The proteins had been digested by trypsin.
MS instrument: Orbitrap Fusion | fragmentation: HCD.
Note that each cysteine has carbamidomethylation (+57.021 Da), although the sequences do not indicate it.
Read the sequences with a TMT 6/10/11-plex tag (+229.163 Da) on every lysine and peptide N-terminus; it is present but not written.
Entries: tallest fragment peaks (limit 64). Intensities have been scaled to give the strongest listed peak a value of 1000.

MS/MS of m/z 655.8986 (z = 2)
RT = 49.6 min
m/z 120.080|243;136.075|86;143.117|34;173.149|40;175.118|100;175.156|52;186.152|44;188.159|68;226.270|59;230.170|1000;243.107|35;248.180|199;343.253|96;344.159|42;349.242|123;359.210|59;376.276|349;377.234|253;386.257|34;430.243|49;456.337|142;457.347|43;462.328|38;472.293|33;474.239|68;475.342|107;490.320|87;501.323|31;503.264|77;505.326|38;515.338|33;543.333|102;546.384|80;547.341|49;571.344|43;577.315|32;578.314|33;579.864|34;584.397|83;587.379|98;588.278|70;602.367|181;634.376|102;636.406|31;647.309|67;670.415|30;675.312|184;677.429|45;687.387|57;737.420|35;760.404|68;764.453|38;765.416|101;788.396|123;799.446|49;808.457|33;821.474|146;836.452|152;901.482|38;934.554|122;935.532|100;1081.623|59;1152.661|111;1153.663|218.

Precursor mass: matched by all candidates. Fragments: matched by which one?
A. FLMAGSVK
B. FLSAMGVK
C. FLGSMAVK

The answer is C, FLGSMAVK. Count of matched b and y ions: 8 for A, 8 for B and 14 for C.

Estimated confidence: 99%
Ion assignments: 230.170 -> whole tag | 376.276 -> y1 | 377.234 -> b1 | 120.080 -> imm. F | 836.452 -> b6 | 821.474 -> y6 | 349.242 -> a1 | 934.554 -> y7 | 475.342 -> y2 | 634.376 -> b4 | 765.416 -> b5 | 935.532 -> b7 | 490.320 -> b2 | 546.384 -> y3 | 547.341 -> b3 | 677.429 -> y4 | 462.328 -> a2 | 764.453 -> y5 | 737.420 -> a5 | 808.457 -> a6